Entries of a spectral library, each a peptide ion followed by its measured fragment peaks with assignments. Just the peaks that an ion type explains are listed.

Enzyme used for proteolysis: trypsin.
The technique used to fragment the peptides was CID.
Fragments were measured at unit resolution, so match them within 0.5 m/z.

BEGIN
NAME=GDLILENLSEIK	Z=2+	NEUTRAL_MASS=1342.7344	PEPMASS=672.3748
Product m/z|Abund|annotation
389.27|429|y3+
476.31|467|y4+
512.52|242|b5+
641.36|295|b6+
663.16|731|precursor-H2O++
703.62|351|y6+
868.75|519|b8+
945.45|999|y8+
946.61|202|y8+ 13C
1084.53|387|b10+
1197.55|704|b11+
END
Confidence in the match: secure

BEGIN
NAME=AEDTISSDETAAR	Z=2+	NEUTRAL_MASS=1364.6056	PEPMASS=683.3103
Product m/z|Abund|annotation
316.21|25|b3+
317.33|44|y3+
417.35|37|b4+
502.41|38|a5+
512.25|195|b5-H2O+
513.34|52|b5-H2O+ 13C
530.37|280|b5+
531.38|34|b5+ 13C
547.45|66|y5+
548.34|17|y5+ 13C
599.38|64|b6-H2O+
600.41|24|b6-H2O+ 13C
617.29|76|b6+
662.34|85|y6+
663.37|37|y6+ 13C
674.57|308|precursor-H2O++
749.37|203|y7+
750.42|57|y7+ 13C
801.47|22|b8-H2O+
836.46|999|y8+
837.47|304|y8+ 13C
948.61|41|b9+
949.63|91|y9+
950.63|30|y9+ 13C
1049.51|24|b10+
1120.47|41|b11+
1165.63|49|y11+
1166.62|19|y11+ 13C
1191.49|29|b12+
END
Confidence in the match: secure

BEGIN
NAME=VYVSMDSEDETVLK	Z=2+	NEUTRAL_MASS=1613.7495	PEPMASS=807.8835
Product m/z|Abund|annotation
260.36|95|y2+
263.19|185|b2+
359.34|57|y3+
362.23|119|b3+
449.20|39|b4+
460.45|136|y4+
580.33|158|b5+
589.48|102|y5+
667.86|101|y12-H2O++
676.99|646|y12++
695.33|203|b6+
696.34|50|b6+ 13C
704.40|235|y6+
758.38|81|y13++
782.43|42|b7+
798.92|359|precursor-H2O++
833.53|121|y7+
893.47|44|b8-H2O+
911.36|47|b8+
920.44|354|y8+
921.51|138|y8+ 13C
1026.47|100|b9+
1035.51|782|y9+
1036.54|209|y9+ 13C
1137.34|56|b10-H2O+
1138.39|28|b10-H2O+ 13C
1155.50|139|b10+
1166.49|386|y10+
1167.57|108|y10+ 13C
1253.49|999|y11+
1254.64|329|y11+ 13C
1337.55|224|b12-H2O+
1352.63|553|y12+
1353.77|187|y12+ 13C
1355.47|148|b12+
END
Confidence in the match: secure

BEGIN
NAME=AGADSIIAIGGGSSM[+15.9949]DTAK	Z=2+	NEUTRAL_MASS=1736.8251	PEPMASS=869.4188
Product m/z|Abund|annotation
610.43|65|b7-H2O+
628.44|46|b7+
668.32|117|y6+
681.39|62|b8-H2O+
699.48|216|b8+
700.64|97|b8+ 13C
755.36|58|y7+
794.52|163|b9-H2O+
805.49|276|y17++
812.55|320|b9+
813.36|174|b9+ 13C
851.51|504|b10-H2O+
852.63|161|b10-H2O+ 13C
860.55|57|precursor-H2O++
909.48|57|y10-NH3+
926.40|999|y10+
927.56|358|y10+ 13C
1039.48|320|y11+
1040.56|75|y11+ 13C
1070.66|60|b13+
1110.58|362|y12+
1111.60|104|y12+ 13C
1223.71|234|y13+
1224.72|64|y13+ 13C
1336.87|63|y14+
END
Confidence in the match: secure